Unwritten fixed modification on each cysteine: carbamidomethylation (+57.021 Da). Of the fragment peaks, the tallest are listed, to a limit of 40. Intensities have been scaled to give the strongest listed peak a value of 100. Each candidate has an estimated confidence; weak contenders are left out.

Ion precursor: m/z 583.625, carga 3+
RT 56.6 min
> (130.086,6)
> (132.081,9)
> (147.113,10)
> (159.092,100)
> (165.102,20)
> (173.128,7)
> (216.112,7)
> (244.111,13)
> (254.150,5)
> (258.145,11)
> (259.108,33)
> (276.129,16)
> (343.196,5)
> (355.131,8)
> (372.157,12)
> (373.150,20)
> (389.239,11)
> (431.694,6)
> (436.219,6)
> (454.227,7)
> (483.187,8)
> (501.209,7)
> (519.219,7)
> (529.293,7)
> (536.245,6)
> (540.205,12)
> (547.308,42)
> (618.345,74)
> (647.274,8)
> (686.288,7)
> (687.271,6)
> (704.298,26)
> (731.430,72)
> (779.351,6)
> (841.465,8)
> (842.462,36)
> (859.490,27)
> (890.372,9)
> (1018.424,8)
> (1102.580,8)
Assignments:
147.113 y1
389.239 y3
547.308 y5
618.345 y6
731.430 y7
859.490 y8
1102.580 y10
276.129 b2
519.219 b5
647.274 b6
704.298 b7
890.372 b8
1018.424 b9
130.086 y1-NH3
258.145 y2-H2O
529.293 y5-H2O
841.465 y8-H2O
842.462 y8-NH3
259.108 b2-NH3
373.150 b4-NH3
501.209 b5-H2O
686.288 b7-H2O
687.271 b7-NH3
343.196 LAGT internal
159.092 imm(W)
ID: FQGGEQGWQLAGTLEK
Estimated confidence: 99%
Could also be: none in contention
Chemical formula: C78H117N21O25
Theoretical neutral mass: 1747.8529 Da
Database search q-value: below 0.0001
Species: Sordaria macrospora
Measured neutral mass: 1747.853 Da
Order not fixed by the main ion series: F1-Q2, G3-E5, G12-T13, L14-E15

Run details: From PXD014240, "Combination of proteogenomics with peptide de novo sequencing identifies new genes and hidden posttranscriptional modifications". Organism of origin: Sordaria macrospora. Proteins were proteolysed with trypsin.